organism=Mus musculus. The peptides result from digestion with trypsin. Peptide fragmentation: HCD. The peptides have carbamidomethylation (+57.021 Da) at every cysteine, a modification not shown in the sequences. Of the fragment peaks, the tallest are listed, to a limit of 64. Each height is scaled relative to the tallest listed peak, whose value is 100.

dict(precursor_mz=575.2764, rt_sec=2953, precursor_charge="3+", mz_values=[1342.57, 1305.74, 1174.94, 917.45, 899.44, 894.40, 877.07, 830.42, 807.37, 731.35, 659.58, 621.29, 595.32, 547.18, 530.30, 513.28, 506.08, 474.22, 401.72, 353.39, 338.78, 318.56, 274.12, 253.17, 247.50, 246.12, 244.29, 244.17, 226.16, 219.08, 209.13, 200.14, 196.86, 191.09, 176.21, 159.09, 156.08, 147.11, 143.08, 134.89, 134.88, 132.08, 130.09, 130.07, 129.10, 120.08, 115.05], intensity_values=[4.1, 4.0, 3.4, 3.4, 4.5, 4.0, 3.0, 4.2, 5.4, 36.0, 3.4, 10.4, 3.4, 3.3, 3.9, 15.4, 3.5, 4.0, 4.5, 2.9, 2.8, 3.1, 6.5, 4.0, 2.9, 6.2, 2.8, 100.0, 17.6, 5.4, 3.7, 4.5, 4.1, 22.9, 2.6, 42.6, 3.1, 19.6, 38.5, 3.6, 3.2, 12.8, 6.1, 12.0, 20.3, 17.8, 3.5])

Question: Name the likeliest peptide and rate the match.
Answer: SMLRQDVSWFDDPK
Match confidence: very high, 99%

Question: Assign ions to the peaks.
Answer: {"120.08": "Imm-F", "129.10": "y1-H2O", "130.09": "y1-NH3", "147.11": "y1", "159.09": "Imm-W", "191.09": "a2", "219.08": "b2", "226.16": "y2-H2O", "244.17": "y2", "246.12": "int(SW-CO)", "274.12": "int(SW)", "474.22": "y4", "513.28": "int(LRQD)", "621.29": "y5", "731.35": "b6", "807.37": "y6", "830.42": "b7", "894.40": "y7", "899.44": "b8-H2O", "917.45": "b8"}

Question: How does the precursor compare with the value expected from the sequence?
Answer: Calculated m/z: 575.2751; error: +2.2 ppm.

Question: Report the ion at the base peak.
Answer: What appears at m/z 244.17 is y2, namely the last 2 residues (PK), charge 1+.